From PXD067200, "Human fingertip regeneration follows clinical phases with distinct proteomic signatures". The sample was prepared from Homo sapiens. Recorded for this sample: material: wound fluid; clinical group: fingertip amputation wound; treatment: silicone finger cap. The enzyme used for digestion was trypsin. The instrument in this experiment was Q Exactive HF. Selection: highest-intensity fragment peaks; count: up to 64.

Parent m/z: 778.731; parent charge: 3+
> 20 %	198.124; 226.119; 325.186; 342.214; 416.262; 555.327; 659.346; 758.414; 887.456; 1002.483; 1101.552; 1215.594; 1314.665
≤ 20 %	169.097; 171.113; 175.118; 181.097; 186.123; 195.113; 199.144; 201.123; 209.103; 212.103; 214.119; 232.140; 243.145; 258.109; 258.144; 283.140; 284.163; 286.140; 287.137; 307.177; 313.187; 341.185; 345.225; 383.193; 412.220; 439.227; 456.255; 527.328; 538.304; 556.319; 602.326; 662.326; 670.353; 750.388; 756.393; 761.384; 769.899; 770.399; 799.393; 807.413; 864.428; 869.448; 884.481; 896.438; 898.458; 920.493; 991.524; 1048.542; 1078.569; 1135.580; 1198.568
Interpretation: AAVTSLWSK[Trimethyl]M[Oxidation]NVEEAGGEALGR, probability 0.30 or none of these, probability 0.70
Precursor neutral mass: 2333.171 Da
Peak annotations: 175.12 is y1 | 232.14 is y2 | 345.23 is y3 | 416.26 is y4 | 602.33 is y6 | 659.35 is y7 | 896.44 is y16²⁺ | 325.19 is b4-H2O | 412.22 is b5-H2O